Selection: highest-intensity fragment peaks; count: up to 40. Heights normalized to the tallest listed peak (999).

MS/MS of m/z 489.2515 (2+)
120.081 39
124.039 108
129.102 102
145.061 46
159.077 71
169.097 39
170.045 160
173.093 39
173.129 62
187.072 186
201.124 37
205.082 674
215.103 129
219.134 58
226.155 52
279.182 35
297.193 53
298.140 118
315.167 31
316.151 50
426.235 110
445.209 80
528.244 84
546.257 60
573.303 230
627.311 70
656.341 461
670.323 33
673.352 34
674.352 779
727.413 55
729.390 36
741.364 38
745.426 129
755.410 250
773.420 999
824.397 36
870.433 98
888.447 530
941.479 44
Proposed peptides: {"KPAEFTVDA": 0.99}
PTMs: none; Formula: C44H68N10O15; Error: +1.9 ppm; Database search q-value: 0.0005; Protein: Filamin-A (FLNA, P21333); Protein positions: 691-699
Peaks accounted for:
205.082,y2
226.155,b2
297.193,b3
426.235,b4
573.303,b5
674.352,b6
773.420,b7
888.447,b8
187.072,y2-18
279.182,b3-18
656.341,b6-18
755.410,b7-18
870.433,b8-18
745.426,a7
169.097,PA internal
173.129,TV-28 internal
201.124,TV internal
215.103,VD internal
298.140,PAE internal
316.151,TVD internal
445.209,PAEF internal
546.257,PAEFT internal
120.081,Imm-F

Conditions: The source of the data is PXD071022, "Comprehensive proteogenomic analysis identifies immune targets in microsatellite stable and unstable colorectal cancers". The sample was taken from Homo sapiens. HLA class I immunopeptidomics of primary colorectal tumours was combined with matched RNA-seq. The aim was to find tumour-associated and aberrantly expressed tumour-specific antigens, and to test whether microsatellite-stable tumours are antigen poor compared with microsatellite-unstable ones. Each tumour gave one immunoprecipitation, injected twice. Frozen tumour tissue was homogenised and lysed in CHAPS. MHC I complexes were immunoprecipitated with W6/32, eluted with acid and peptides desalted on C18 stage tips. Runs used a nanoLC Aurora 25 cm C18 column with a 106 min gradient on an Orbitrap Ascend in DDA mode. The sample: material: primary tumor tissue (large intestine); clinical group: mucinous adenocarcinoma; extract: HLA class I peptides (W6/32 immunoprecipitation). Take into account that no protease digestion was applied to these peptides. Spectra from Orbitrap Ascend.